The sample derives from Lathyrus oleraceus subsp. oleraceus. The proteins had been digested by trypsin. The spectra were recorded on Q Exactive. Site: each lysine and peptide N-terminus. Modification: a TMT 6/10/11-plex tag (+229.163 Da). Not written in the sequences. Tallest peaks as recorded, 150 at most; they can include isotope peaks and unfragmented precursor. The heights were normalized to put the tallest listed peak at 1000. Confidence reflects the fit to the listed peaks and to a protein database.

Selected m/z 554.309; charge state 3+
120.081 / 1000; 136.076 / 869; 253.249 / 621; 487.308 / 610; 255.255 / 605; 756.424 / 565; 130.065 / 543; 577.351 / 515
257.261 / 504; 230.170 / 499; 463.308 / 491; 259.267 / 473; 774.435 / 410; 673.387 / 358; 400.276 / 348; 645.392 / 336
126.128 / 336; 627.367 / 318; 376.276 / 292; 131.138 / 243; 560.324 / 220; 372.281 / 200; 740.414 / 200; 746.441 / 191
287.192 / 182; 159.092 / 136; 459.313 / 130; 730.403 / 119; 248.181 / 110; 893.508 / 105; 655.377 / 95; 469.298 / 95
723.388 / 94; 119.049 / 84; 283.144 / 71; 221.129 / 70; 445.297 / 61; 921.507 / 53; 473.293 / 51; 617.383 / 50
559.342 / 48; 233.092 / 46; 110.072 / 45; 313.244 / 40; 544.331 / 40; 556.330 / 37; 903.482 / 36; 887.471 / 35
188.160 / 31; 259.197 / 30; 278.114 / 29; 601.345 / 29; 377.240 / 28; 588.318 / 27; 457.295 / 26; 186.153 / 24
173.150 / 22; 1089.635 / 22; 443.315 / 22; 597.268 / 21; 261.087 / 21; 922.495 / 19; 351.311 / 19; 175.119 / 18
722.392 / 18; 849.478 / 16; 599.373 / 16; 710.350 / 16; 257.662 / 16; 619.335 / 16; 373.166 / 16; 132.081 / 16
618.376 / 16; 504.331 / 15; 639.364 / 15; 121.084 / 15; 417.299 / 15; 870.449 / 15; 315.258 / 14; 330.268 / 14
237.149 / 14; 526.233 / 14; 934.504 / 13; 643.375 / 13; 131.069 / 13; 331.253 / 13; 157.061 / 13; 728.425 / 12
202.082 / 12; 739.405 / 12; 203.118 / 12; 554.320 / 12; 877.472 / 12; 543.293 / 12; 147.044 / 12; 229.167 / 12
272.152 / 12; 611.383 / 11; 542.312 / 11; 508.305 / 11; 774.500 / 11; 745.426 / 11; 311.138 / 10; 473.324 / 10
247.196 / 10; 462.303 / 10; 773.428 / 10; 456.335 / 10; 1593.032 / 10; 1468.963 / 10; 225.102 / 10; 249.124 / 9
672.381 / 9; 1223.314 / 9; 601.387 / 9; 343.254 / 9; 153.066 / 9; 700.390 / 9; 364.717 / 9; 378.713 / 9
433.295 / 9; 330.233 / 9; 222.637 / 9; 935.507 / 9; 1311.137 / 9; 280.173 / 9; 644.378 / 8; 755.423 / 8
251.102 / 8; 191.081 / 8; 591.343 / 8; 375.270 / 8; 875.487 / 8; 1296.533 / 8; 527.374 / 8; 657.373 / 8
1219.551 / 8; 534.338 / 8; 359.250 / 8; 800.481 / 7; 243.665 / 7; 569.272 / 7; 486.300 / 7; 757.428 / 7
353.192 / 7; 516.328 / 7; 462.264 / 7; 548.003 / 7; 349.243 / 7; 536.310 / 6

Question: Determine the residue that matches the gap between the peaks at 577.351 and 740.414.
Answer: The residue matching the gap of 163.063 is tyrosine (Y), residue mass 163.063.

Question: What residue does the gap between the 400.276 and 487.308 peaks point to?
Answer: The two peaks differ by 87.032; this matches serine (S), residue mass 87.032.

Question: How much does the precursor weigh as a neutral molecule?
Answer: 1659.905 Da, which is the difference m/z − 1.00728 multiplied by 3.

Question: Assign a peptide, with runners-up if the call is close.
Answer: GLSWTFYNSK [secure, 99%]

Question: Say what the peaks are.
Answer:
* 120.08 = F immonium
* 121.08 = F immonium iso1
* 126.13 = reporter ion
* 131.14 = reporter ion
* 136.08 = Y immonium
* 159.09 = W immonium
* 202.08 = int(NS)
* 221.13 = int(TF-CO)
* 230.17 = whole tag
* 249.12 = int(TF)
* 259.20 = a1
* 278.11 = int(YN)
* 280.17 = y3-H2O++
* 283.14 = int(FY-CO)
* 287.19 = b1
* 311.14 = int(FY)
* 359.25 = y1-NH3
* 372.28 = a2
* 376.28 = y1
* 400.28 = b2
* 445.30 = y2-H2O
* 459.31 = a3
* 463.31 = y2
* 469.30 = b3-H2O
* 487.31 = b3
* 526.23 = int(TFYN)
* 559.34 = y3-H2O
* 560.32 = y3-NH3
* 577.35 = y3
* 645.39 = a4
* 655.38 = b4-H2O
* 673.39 = b4
* 723.39 = y4-NH3
* 740.41 = y4
* 746.44 = a5
* 756.42 = b5-H2O
* 757.43 = b5-H2O iso1
* 774.44 = b5
* 870.45 = y5-NH3
* 893.51 = a6
* 921.51 = b6

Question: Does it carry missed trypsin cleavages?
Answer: No.

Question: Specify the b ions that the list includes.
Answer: b1, b2, b3, b4, b5 and b6.

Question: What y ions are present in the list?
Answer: y1, y2, y3 and y4.

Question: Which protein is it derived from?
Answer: Peroxidase (KIW84_065152, A0A9D4WDI6, Pisum sativum), residues 35 to 44.